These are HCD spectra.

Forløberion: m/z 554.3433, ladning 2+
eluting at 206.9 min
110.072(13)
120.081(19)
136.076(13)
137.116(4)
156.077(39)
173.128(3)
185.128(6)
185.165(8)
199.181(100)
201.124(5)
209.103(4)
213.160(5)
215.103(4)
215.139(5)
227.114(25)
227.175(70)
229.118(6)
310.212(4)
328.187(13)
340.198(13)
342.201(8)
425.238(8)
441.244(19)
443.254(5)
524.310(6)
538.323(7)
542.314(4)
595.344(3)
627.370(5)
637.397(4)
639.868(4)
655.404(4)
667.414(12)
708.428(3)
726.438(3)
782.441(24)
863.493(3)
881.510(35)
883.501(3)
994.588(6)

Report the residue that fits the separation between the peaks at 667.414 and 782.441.
It works out to 115.027, which fits aspartate (D) (residue mass 115.027).

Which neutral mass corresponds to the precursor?
That works out to 1106.672 Da: (m/z − 1.00728) × 2.

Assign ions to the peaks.
156.077	y1
227.114	y2
340.198	y3
441.244	y4
667.414	y6
782.441	y7
881.510	y8
994.588	y9
227.175	b2
209.103	y2-H2O
863.493	y8-H2O
199.181	a2
185.128	internal-LA
185.165	internal-LV-CO
201.124	internal-DL-CO
213.160	internal-LV
215.103	internal-VD
215.139	internal-LT
229.118	internal-DL
328.187	internal-LVD
342.201	internal-DLL
443.254	internal-DLLT
110.072	imm. H

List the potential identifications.
ILVDLLTLAH
Est. probability: 0.99

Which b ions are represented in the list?
b2.

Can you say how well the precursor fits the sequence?
Expected m/z 554.3422; deviation +1.9 ppm.